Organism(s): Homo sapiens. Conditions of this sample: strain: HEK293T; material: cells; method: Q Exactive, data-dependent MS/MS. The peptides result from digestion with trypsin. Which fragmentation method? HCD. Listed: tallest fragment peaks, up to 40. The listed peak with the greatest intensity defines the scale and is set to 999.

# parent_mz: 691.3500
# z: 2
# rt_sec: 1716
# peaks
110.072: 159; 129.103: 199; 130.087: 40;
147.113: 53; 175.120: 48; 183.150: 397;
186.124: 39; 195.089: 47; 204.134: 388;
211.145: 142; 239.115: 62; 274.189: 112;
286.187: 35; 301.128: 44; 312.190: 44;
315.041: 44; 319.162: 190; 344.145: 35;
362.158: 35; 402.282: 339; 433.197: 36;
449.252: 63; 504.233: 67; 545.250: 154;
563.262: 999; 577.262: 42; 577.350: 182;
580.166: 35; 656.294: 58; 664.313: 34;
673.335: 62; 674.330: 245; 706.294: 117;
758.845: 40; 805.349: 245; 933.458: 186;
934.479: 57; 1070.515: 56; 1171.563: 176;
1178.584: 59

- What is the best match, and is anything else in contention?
  PITHKVEEEDGK
How sure: almost certain, 99%

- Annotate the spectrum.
  147.113 y(1) +K; 204.134 y(2) +G; 319.162 y(3) +D; 706.294 y(6) +EEE; 933.458 y(8) +KV; 1070.515 y(9) +H; 1171.563 y(10) +T; 211.145 b(2) +PI; 312.190 b(3) +T; 449.252 b(4) +H; 577.350 b(5) +K; 1178.584 b(10); 129.103 y(1)-H2O; 130.087 y(1)-NH3; 186.124 y(2)-H2O; 183.150 a(2); 239.115 internal TH; 110.072 imm. H

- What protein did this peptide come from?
  Solute carrier family 12 member 2 (SLC12A2, P55011), residues 972 to 983.

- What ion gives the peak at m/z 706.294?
  The identity of the m/z 706.294 peak is y(6): the last 6 residues (EEEDGK), charge 1+.